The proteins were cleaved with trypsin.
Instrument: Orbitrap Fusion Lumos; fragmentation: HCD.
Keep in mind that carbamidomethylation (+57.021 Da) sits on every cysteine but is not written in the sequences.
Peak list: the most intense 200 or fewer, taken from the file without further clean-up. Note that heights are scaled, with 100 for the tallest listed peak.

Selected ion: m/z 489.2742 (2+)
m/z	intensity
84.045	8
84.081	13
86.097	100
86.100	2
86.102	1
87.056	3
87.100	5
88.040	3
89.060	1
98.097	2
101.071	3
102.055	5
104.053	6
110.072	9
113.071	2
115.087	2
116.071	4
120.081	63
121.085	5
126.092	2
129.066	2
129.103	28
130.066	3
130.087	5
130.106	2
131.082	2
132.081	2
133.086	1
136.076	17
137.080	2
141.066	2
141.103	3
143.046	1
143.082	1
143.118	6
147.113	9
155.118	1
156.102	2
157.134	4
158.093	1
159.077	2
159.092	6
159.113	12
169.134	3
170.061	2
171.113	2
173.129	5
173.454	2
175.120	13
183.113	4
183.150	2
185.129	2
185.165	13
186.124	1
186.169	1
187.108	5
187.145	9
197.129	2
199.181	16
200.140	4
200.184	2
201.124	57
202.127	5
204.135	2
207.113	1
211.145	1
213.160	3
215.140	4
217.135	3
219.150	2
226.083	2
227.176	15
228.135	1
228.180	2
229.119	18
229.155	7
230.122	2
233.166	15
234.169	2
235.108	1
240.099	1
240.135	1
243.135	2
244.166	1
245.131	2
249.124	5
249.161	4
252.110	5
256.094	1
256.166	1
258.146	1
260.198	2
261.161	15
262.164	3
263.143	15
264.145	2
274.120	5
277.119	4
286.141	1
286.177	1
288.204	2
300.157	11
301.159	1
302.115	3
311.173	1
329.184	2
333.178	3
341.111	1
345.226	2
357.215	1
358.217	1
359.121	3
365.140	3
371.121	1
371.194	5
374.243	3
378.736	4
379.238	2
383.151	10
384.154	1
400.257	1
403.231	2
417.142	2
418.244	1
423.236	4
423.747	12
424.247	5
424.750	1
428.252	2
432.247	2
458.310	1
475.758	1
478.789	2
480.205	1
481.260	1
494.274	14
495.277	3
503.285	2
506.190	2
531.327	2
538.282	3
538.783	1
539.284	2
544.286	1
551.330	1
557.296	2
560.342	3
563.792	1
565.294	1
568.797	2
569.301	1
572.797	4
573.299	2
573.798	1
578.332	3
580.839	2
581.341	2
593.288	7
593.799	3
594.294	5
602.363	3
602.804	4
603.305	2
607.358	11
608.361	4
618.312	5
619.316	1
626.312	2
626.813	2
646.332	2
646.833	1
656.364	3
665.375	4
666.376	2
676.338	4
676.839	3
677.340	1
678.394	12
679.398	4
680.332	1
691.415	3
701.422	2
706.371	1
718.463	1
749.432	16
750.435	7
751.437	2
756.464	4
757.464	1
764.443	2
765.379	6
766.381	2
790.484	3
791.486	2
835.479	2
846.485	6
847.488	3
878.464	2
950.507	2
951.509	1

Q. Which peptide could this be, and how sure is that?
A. DLAAIAFTR
Chance of being right: 99%

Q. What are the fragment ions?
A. 86.10 immonium L/I, 88.04 a1, 115.09 internal AA-CO, 120.08 immonium F, 121.09 immonium F iso1, 143.08 internal AA, 157.13 internal LA-CO, 158.09 y1-NH3, 175.12 y1, 185.13 internal LA, 201.12 a2, 202.13 a2 iso1, 229.12 b2, 230.12 b2 iso1, 249.12 internal FT, 256.17 internal LAA, 300.16 b3, 301.16 b3 iso1, 371.19 b4, 423.24 y3, 494.27 y4, 495.28 y4 iso1, 607.36 y5, 608.36 y5 iso1, 678.39 y6, 679.40 y6 iso1, 749.43 y7, 750.44 y7 iso1, 751.44 y7 iso2

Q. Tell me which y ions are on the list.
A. y1, y3, y4, y5, y6 and y7.

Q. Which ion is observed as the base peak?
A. The ion immonium L/I gives the peak at m/z 86.097; it corresponds to the immonium ion of leucine or isoleucine.

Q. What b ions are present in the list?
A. b2, b3 and b4.

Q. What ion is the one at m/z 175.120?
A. The peak at m/z 175.120 is the ion y1, which here means the last residue (R), charge 1+.